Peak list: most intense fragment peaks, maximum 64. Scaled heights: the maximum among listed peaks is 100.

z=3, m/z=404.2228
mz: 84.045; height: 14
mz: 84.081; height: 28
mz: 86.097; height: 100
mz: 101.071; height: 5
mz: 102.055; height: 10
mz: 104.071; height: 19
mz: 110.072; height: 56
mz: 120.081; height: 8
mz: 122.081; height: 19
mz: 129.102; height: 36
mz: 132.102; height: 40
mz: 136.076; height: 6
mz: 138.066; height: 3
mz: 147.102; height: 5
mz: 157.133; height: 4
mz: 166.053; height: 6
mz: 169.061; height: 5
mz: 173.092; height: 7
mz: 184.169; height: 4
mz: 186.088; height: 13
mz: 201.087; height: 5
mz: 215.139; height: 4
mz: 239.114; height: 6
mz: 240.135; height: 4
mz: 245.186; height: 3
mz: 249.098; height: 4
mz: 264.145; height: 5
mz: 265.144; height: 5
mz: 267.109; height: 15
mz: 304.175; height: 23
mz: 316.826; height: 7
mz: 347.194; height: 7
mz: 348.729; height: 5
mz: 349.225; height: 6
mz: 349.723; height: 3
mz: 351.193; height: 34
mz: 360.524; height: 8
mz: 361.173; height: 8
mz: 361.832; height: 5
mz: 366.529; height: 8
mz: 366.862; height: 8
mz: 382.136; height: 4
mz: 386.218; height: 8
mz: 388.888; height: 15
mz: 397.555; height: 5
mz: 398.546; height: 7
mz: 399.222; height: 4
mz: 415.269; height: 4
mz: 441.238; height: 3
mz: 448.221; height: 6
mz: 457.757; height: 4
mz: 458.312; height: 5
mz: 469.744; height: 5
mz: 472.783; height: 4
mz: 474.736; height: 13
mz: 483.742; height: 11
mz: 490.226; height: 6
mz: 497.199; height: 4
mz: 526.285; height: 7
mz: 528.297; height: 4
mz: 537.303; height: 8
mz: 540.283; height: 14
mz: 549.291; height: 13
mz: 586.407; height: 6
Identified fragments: 84.045 -> Imm-E-H2O, 84.081 -> Imm-K-NH3, 86.097 -> Imm-L/I, 101.071 -> Imm-Q, 102.055 -> Imm-E, 110.072 -> Imm-H, 132.102 -> y1, 239.114 -> a2, 249.098 -> b2-H2O, 267.109 -> b2, 349.225 -> y6-NH3²⁺, 398.546 -> parent-NH3³⁺, 458.312 -> y4, 472.783 -> y8²⁺, 497.199 -> b4, 528.297 -> y9-H2O²⁺, 537.303 -> y9²⁺, 540.283 -> b9²⁺, 586.407 -> y5
First choice: HETEQKRLGL
Posterior probability: 95%
Formula: C51H87N17O17 | Calculated monoisotopic mass: 1209.6466 Da | Mass error: -0.0 ppm | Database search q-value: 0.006 | Protein: Bax inhibitor 1 (TMBIM6, P55061) | Protein positions: 78-87 | Order not shown by the fragments: T3-E4, R7-G9

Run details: The sample comes from Homo sapiens. Sample conditions: strain: HMy2.C1R transfected with HLA-B*40:02; material: B lymphoblastoid cells; extract: HLA class I-bound peptides (W6/32 immunoaffinity, acid elution). The peptides were measured without protease digestion. The peptide ions were fragmented by HCD; the mass spectrometer was Q Exactive.